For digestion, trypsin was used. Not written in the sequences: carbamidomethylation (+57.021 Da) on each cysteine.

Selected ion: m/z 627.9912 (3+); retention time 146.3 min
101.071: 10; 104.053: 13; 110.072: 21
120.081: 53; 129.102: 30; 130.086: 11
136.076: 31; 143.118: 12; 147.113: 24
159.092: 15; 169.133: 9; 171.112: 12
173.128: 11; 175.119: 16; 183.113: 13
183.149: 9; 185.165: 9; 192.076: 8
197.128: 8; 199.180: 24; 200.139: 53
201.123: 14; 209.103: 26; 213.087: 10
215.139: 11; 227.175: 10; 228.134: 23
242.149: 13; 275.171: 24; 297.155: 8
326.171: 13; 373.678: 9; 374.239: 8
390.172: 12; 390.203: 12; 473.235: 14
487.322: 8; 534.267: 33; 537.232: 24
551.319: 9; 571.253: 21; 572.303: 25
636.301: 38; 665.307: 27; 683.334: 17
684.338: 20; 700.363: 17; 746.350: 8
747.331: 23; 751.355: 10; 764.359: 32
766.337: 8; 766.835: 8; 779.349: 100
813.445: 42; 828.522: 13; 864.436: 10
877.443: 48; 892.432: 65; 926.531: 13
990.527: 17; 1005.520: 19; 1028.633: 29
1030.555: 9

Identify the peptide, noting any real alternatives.
1. AHPDIMNILLQVM[Oxidation]DGAK (confidence 99%)

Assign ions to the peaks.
{"imm(Q)": 101.071, "imm(M)": 104.053, "imm(H)": 110.072, "y1-H2O": 129.102, "y1-NH3": 130.086, "y1": 147.113, "internal IL-CO": 199.180, "y2-H2O": 200.139, "y2-NH3": 201.123, "b2": 209.103, "internal PD": 213.087, "internal IL": 227.175, "internal NI": 228.134, "internal LQ": 242.149, "y3": 275.171, "internal PDI": 326.171, "y7-H2O++": 373.678, "y5-CH4SO": 473.235, "b5": 534.267, "y5": 537.232, "internal PDIMN": 571.253, "y6-CH4SO": 572.303, "y6": 636.301, "b6": 665.307, "internal PDIMNI": 684.338, "y7-CH4SO": 700.363, "y7-H2O": 746.350, "y7-NH3": 747.331, "a7": 751.355, "y7": 764.359, "b7": 779.349, "y8-CH4SO": 813.445, "a8": 864.436, "y8": 877.443, "b8": 892.432, "y9-CH4SO": 926.531, "y9": 990.527, "b9": 1005.520}

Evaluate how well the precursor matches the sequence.
The calculated m/z is 627.9902, so the error is +1.6 ppm.

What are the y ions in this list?
y1, y3, y5, y6, y7, y8 and y9.

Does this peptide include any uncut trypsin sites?
No.